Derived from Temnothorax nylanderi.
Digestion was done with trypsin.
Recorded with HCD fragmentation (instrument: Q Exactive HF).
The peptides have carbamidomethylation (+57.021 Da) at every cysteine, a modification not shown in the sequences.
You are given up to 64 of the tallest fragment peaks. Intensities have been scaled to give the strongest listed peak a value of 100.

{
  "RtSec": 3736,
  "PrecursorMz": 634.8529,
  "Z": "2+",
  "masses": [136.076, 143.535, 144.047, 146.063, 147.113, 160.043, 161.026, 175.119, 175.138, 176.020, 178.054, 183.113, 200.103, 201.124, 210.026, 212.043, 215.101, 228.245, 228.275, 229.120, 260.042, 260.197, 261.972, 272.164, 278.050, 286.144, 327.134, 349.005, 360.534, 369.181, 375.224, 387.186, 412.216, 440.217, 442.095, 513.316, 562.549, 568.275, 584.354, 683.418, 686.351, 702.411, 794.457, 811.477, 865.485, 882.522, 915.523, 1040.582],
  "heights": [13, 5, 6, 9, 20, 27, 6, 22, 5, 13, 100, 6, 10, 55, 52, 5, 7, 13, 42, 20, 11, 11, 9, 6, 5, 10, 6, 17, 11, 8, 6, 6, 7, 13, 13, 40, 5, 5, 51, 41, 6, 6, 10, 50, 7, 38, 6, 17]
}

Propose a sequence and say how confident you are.
DLGTAQVAPLQR (0.99)

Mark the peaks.
175.12 (y1+), 200.10 (internal-AQ), 201.12 (a2+), 229.12 (b2+), 286.14 (b3+), 369.18 (b4-H2O+), 387.19 (b4+), 440.22 (b5-H2O+), 513.32 (y4+), 568.28 (b6-H2O+), 584.35 (y5+), 683.42 (y6+), 794.46 (y7-NH3+), 811.48 (y7+), 865.49 (y8-NH3+), 882.52 (y8+), 1040.58 (y10+)

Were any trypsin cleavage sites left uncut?
Zero missed sites.

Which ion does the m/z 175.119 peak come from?
The signal at m/z 175.119 is annotated y1+: the last residue (R), charge 1+.

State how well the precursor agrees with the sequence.
Calculated m/z 634.8515 implies an error of +2.2 ppm.

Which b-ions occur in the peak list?
b2, b3 and b4.